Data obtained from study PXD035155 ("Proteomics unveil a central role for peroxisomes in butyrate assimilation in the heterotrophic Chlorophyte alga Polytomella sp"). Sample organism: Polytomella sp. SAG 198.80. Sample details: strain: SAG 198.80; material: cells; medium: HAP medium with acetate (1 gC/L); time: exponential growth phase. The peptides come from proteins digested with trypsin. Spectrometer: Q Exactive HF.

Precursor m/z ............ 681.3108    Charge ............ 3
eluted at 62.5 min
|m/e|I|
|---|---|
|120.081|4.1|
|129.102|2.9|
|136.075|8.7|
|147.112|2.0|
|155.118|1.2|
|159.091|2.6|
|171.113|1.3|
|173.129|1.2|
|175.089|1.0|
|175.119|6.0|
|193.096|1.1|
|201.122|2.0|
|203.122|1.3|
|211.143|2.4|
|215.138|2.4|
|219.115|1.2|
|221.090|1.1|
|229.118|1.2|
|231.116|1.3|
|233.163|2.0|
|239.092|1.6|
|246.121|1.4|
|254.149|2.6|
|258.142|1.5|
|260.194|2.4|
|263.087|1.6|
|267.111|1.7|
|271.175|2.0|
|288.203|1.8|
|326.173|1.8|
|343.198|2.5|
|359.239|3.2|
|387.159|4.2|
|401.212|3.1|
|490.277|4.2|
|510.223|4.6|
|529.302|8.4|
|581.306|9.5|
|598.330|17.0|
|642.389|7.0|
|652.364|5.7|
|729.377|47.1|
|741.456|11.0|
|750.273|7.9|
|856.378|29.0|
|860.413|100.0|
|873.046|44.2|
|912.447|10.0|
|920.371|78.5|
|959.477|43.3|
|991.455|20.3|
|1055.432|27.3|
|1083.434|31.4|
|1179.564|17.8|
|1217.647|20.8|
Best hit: RDDM[Oxidation]ESLGYVMMYFLR 99%
Modified residues: oxidation on M4
Calculated mass: 2040.9107 Da
Error: -0.1 ppm
Order not fixed by the main ion series: R1-D3, M4-S6, Y13-F14
Fragment ions: imm F (120.08), imm Y (136.08), LG internal (171.11), SL-CO internal (173.13), y1 (175.12), GY-CO internal (193.10), SL internal (201.12), VM-CO internal (203.12), GY internal (221.09), VM internal (231.12), SLG internal (258.14), MM internal (263.09), y2-NH3 (271.18), y2 (288.20), b3 (387.16), y4-NH3 (581.31), y4 (598.33), y5 (729.38), b6 (750.27), b8-CH4SO (856.38), y6 (860.41), b8 (920.37), y7 (959.48), b9 (1083.43), y9 (1179.56)